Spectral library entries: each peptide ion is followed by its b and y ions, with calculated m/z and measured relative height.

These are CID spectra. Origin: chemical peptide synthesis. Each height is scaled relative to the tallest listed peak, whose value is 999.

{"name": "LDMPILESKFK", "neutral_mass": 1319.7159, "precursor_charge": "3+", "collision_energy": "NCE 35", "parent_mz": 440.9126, "peaks": [[147.1128, 2, "y1"], [229.1183, 148, "b2"], [255.1577, 17, "y4++"], [294.1812, 8, "y2"], [319.6790, 6, "y5++"], [360.1588, 25, "b3"], [376.2211, 18, "y6++"], [422.2762, 6, "y3"], [432.7631, 18, "y7++"], [457.2115, 8, "b4"], [481.2895, 288, "y8++"], [509.3082, 27, "y4"], [546.8098, 999, "y9++"], [570.2956, 30, "b5"], [587.8124, 4, "b10++"], [604.3232, 618, "y10++"], [638.3508, 43, "y5"], [683.3796, 11, "b6"], [751.4349, 27, "y6"], [812.4222, 3, "b7"], [864.5189, 4, "y7"], [961.5717, 7, "y8"], [1027.5492, 1, "b9"]]}

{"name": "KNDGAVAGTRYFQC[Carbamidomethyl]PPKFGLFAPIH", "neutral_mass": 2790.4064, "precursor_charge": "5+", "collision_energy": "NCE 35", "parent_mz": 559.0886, "peaks": [[156.0768, 2, "y1"], [183.6104, 9, "y3++"], [208.1004, 1, "b4++"], [219.1290, 30, "y4++"], [243.1452, 9, "b2"], [269.1608, 37, "y2"], [292.6632, 85, "y5++"], [293.1532, 62, "b6++"], [324.1737, 3, "b10+++"], [328.6718, 48, "b7++"], [349.2052, 12, "y6++"], [357.1825, 17, "b8++"], [358.1721, 9, "b3"], [366.2136, 184, "y3"], [376.2184, 3, "y10+++"], [378.5281, 4, "b11+++"], [407.7063, 6, "b9++"], [415.1936, 9, "b4"], [427.5509, 23, "b12+++"], [437.2507, 159, "y4"], [451.2502, 7, "y8++"], [470.2371, 174, "b13+++"], [486.2307, 188, "b5"], [504.5991, 13, "y13+++"], [515.2977, 19, "y9++"], [523.5807, 146, "b14+++"], [553.6219, 1, "y14+++"], [563.8240, 9, "y10++"], [567.2885, 44, "b11++"], [584.3191, 316, "y5"], [585.2991, 316, "b6"], [588.2825, 20, "b16+++"], [607.9764, 148, "y15+++"], [612.3504, 608, "y11++"], [640.8228, 126, "b12++"], [656.3362, 28, "b7"], [660.0101, 36, "y16+++"], [680.0036, 24, "b18+++"], [692.3657, 197, "y12++"], [693.6926, 173, "y17+++"], [697.4032, 35, "y6"], [704.8521, 213, "b13++"], [713.3577, 999, "b8"], [736.3788, 616, "y19+++"], [736.7054, 616, "b20+++"], [754.4246, 17, "y7"], [756.3950, 25, "y13++"], [769.4016, 35, "y20+++"], [784.8674, 116, "b14++"], [785.7283, 571, "b21+++"], [793.0806, 14, "y21+++"], [809.4073, 35, "b22+++"], [814.4053, 6, "b9"], [829.9292, 5, "y14++"], [833.3937, 17, "b15++"], [841.7582, 4, "b23+++"], [850.4301, 2, "y23+++"], [879.4529, 3, "b24+++"], [881.9201, 10, "b16++"], [888.4445, 2, "y24+++"], [901.4930, 5, "y8"], [911.4609, 3, "y15++"], [970.5065, 1, "b10"], [989.5115, 3, "y16++"], [1019.5018, 2, "b18++"], [1029.5880, 1, "y9"], [1068.5460, 2, "y18++"], [1104.5546, 1, "b20++"], [1126.6407, 1, "y10"], [1133.5698, 1, "b11"], [1153.5988, 1, "y20++"], [1178.0887, 1, "b21++"], [1213.6073, 1, "b22++"], [1217.6281, 1, "y22++"], [1223.6935, 1, "y11"], [1280.6382, 1, "b12"], [1318.6758, 1, "b24++"], [1332.1630, 1, "y24++"], [1408.6968, 1, "b13"]]}

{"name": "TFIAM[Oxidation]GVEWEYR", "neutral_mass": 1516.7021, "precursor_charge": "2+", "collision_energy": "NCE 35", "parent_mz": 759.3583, "peaks": [[249.1234, 239, "b2"], [338.1823, 334, "y2"], [362.2074, 195, "b3"], [433.2445, 134, "b4"], [441.2112, 7, "y6++"], [467.2249, 375, "y3"], [543.2397, 143, "y8++"], [578.7582, 195, "y9++"], [580.2800, 183, "b5"], [635.3002, 999, "y10++"], [637.3014, 80, "b6"], [653.3042, 644, "y4"], [708.8345, 103, "y11++"], [736.3698, 349, "b7"], [782.3468, 954, "y5"], [865.4124, 253, "b8"], [881.4152, 172, "y6"], [938.4366, 997, "y7"], [1051.4917, 176, "b9"], [1085.4720, 574, "y8"], [1156.5092, 874, "y9"], [1180.5343, 190, "b10"], [1269.5933, 267, "y10"], [1343.5977, 82, "b11"], [1416.6616, 1, "y11"]]}

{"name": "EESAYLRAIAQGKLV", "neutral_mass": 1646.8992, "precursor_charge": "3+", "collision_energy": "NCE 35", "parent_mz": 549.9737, "peaks": [[180.1363, 1, "y3++"], [231.1703, 47, "y2"], [259.0925, 29, "b2"], [272.6763, 41, "y5++"], [308.1949, 151, "y6++"], [346.1245, 6, "b3"], [359.2653, 24, "y3"], [364.7369, 23, "y7++"], [400.2554, 52, "y8++"], [416.2867, 411, "y4"], [417.1616, 63, "b4"], [425.2087, 8, "b7++"], [460.7273, 17, "b8++"], [478.3060, 233, "y9++"], [517.2693, 58, "b9++"], [534.8480, 830, "y10++"], [580.2249, 37, "b5"], [615.3824, 999, "y6"], [616.3797, 866, "y11++"], [616.8171, 477, "b11++"], [645.3279, 9, "b12++"], [651.8983, 154, "y12++"], [693.3090, 7, "b6"], [695.4142, 287, "y13++"], [709.3754, 29, "b13++"], [728.4665, 46, "y7"], [765.9174, 40, "b14++"], [799.5036, 34, "y8"], [849.4101, 2, "b7"], [920.4472, 7, "b8"], [955.6047, 1, "y9"], [1033.5312, 4, "b9"], [1068.6888, 2, "y10"], [1104.5684, 2, "b10"], [1232.6270, 1, "b11"], [1289.6484, 1, "b12"]]}

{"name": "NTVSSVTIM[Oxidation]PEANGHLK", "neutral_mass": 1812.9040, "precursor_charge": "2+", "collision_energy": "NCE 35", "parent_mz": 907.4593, "peaks": [[260.1969, 4, "y2"], [315.1663, 45, "b3"], [397.2558, 24, "y3"], [402.1983, 28, "b4"], [433.2299, 8, "y8++"], [454.2773, 65, "y4"], [489.2303, 38, "b5"], [563.2897, 15, "y10++"], [568.3202, 47, "y5"], [588.2988, 36, "b6"], [613.8135, 19, "y11++"], [639.3573, 81, "y6"], [663.3477, 23, "y12++"], [689.3464, 48, "b7"], [750.3798, 101, "y14++"], [768.3999, 88, "y7"], [777.8645, 999, "b15++"], [799.9140, 148, "y15++"], [802.4305, 82, "b8"], [834.4065, 41, "b16++"], [865.4526, 854, "y8"], [949.4659, 171, "b9"], [1012.4880, 678, "y9"], [1125.5721, 184, "y10"], [1175.5613, 16, "b11"], [1226.6198, 492, "y11"], [1246.5984, 8, "b12"], [1325.6882, 71, "y12"], [1360.6414, 16, "b13"], [1412.7202, 48, "y13"], [1417.6627, 12, "b14"], [1499.7522, 89, "y14"], [1554.7217, 14, "b15"], [1598.8207, 11, "y15"], [1667.8058, 24, "b16"]]}

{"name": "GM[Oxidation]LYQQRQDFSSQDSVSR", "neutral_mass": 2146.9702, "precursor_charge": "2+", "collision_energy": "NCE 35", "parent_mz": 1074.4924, "peaks": [[361.2194, 10, "y3"], [448.2514, 609, "y4"], [481.2115, 10, "b4"], [563.2784, 34, "y5"], [564.2518, 9, "y10++"], [609.2701, 3, "b5"], [642.2955, 3, "b10++"], [691.3369, 14, "y6"], [706.3317, 14, "y12++"], [729.3275, 3, "b12++"], [770.3610, 27, "y13++"], [778.3690, 55, "y7"], [793.3568, 2, "b13++"], [834.3903, 28, "y14++"], [865.4010, 86, "y8"], [893.4298, 32, "b7"], [894.3863, 18, "b15++"], [915.9219, 24, "y15++"], [972.4639, 78, "y16++"], [987.4365, 8, "b17++"], [1012.4694, 999, "y9"], [1021.4884, 89, "b8"], [1127.4963, 35, "y10"], [1136.5153, 485, "b9"], [1255.5549, 36, "y11"], [1283.5837, 24, "b10"], [1370.6157, 13, "b11"], [1411.6560, 7, "y12"], [1457.6478, 8, "b12"], [1539.7146, 16, "y13"], [1585.7064, 35, "b13"], [1700.7333, 292, "b14"], [1886.8337, 8, "b16"], [1973.8657, 7, "b17"]]}

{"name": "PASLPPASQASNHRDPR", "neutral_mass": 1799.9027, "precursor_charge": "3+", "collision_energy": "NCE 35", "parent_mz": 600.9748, "peaks": [[169.0972, 1, "b2"], [175.1190, 10, "y1"], [194.1030, 2, "y3++"], [256.1292, 27, "b3"], [272.1535, 347, "y4++"], [272.1717, 347, "y2"], [369.2133, 46, "b4"], [387.1987, 3, "y3"], [441.2205, 9, "y7++"], [466.2660, 11, "b5"], [476.7390, 4, "y8++"], [543.2997, 15, "y4"], [563.3188, 15, "b6"], [584.2843, 47, "y10++"], [634.3559, 3, "b7"], [668.3293, 24, "y12++"], [680.3587, 2, "y5"], [707.8629, 10, "b14++"], [716.8557, 361, "y13++"], [721.3879, 5, "b8"], [765.3764, 999, "b15++"], [773.3976, 36, "y14++"], [794.4016, 74, "y6"], [816.9137, 173, "y15++"], [849.4465, 2, "b9"], [852.4323, 37, "y16++"], [881.4337, 7, "y7"], [920.4836, 1, "b10"], [952.4708, 3, "y8"], [1007.5156, 2, "b11"], [1121.5586, 1, "b12"], [1167.5614, 1, "y10"], [1258.6174, 1, "b13"], [1432.7040, 2, "y13"]]}

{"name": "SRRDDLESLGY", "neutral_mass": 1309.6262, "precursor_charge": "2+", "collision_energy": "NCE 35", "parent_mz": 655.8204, "peaks": [[182.0812, 1, "y1"], [239.1026, 149, "y2"], [244.1404, 48, "b2"], [315.6513, 689, "b5++"], [352.1867, 58, "y3"], [372.1934, 132, "b6++"], [400.2415, 301, "b3"], [436.7147, 999, "b7++"], [439.2187, 101, "y4"], [480.2307, 450, "b8++"], [515.2685, 248, "b4"], [534.2538, 30, "y9++"], [536.7727, 278, "b9++"], [565.2834, 706, "b10++"], [568.2613, 34, "y5"], [612.3044, 194, "y10++"], [630.2954, 627, "b5"], [681.3454, 230, "y6"], [743.3795, 59, "b6"], [796.3723, 36, "y7"], [872.4221, 70, "b7"], [911.3993, 3, "y8"], [959.4541, 7, "b8"], [1067.5004, 60, "y9"], [1072.5382, 4, "b9"], [1129.5596, 8, "b10"], [1223.6014, 1, "y10"]]}

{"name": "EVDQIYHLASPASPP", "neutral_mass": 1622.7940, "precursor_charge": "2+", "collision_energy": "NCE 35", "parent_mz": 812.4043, "peaks": [[229.1183, 2, "b2"], [300.1554, 54, "y3"], [344.1452, 12, "b3"], [371.1925, 6, "y4"], [443.2087, 9, "b7++"], [468.2453, 486, "y5"], [472.2038, 9, "b4"], [535.2693, 6, "b9++"], [555.2773, 151, "y6"], [585.2878, 26, "b5"], [626.3144, 29, "y7"], [627.3117, 18, "b11++"], [698.3488, 40, "y13++"], [706.3463, 143, "b13++"], [739.3985, 73, "y8"], [748.3512, 101, "b6"], [754.8726, 359, "b14++"], [876.4574, 22, "y9"], [885.4101, 14, "b7"], [998.4942, 23, "b8"], [1039.5208, 29, "y10"], [1069.5312, 267, "b9"], [1152.6047, 12, "y11"], [1156.5634, 812, "b10"], [1253.6161, 15, "b11"], [1280.6633, 7, "y12"], [1324.6532, 89, "b12"], [1395.6903, 16, "y13"], [1411.6852, 999, "b13"], [1508.7380, 10, "b14"]]}

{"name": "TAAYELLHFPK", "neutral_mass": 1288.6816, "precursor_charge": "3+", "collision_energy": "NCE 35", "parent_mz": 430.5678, "peaks": [[147.1128, 16, "y1"], [173.0921, 759, "b2"], [196.1206, 1, "y3++"], [244.1292, 142, "b3"], [244.1656, 142, "y2"], [264.6501, 45, "y4++"], [321.1921, 25, "y5++"], [377.7342, 71, "y6++"], [391.2340, 118, "y3"], [407.1925, 21, "b4"], [442.2554, 87, "y7++"], [450.2347, 14, "b8++"], [523.7689, 564, "b9++"], [523.7871, 564, "y8++"], [528.2929, 110, "y4"], [536.2351, 31, "b5"], [572.2953, 15, "b10++"], [594.8242, 999, "y10++"], [641.3770, 52, "y5"], [649.3192, 44, "b6"], [754.4610, 52, "y6"], [762.4033, 6, "b7"], [883.5036, 37, "y7"], [899.4622, 6, "b8"], [1046.5305, 4, "b9"], [1046.5669, 4, "y8"]]}

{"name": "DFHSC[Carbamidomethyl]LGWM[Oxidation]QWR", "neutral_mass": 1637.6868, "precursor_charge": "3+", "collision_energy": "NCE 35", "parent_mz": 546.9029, "peaks": [[175.1190, 57, "y1"], [181.1028, 8, "y2++"], [244.1004, 225, "b4++"], [245.1321, 67, "y3++"], [263.1026, 16, "b2"], [318.6497, 300, "y4++"], [324.1158, 29, "b5++"], [361.1983, 259, "y2"], [380.6578, 120, "b6++"], [400.1616, 294, "b3"], [409.1685, 115, "b7++"], [411.6894, 463, "y5++"], [440.2001, 304, "y6++"], [487.1936, 50, "b4"], [489.2568, 815, "y3"], [496.7422, 72, "y7++"], [502.2082, 697, "b8++"], [575.7259, 362, "b9++"], [620.2735, 104, "y9++"], [636.2922, 999, "y4"], [639.7552, 174, "b10++"], [647.2242, 120, "b5"], [688.8030, 81, "y10++"], [732.7948, 186, "b11++"], [760.3083, 363, "b6"], [762.3372, 23, "y11++"], [817.3298, 503, "b7"], [822.3716, 372, "y5"], [879.3930, 217, "y6"], [992.4771, 5, "y7"], [1003.4091, 177, "b8"], [1150.4445, 14, "b9"], [1152.5077, 2, "y8"], [1278.5031, 6, "b10"]]}

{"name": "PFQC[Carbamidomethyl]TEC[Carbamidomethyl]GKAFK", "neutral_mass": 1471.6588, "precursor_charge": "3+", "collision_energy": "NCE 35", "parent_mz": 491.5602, "peaks": [[147.1128, 28, "y1"], [183.1128, 1, "y3++"], [245.1284, 224, "b2"], [247.1603, 11, "y4++"], [294.1812, 92, "y2"], [355.6863, 248, "y6++"], [365.2183, 111, "y3"], [373.1870, 250, "b3"], [420.2076, 27, "y7++"], [470.7315, 117, "y8++"], [533.2177, 98, "b4"], [550.3348, 390, "y5"], [550.7468, 390, "y9++"], [554.7311, 12, "b9++"], [590.2497, 86, "b10++"], [614.7761, 496, "y10++"], [634.2654, 72, "b5"], [663.7839, 100, "b11++"], [688.3103, 999, "y11++"], [710.3654, 314, "y6"], [763.3079, 117, "b6"], [839.4080, 58, "y7"], [923.3386, 21, "b7"], [940.4557, 32, "y8"], [980.3600, 19, "b8"], [1100.4863, 27, "y9"], [1108.4551, 6, "b9"]]}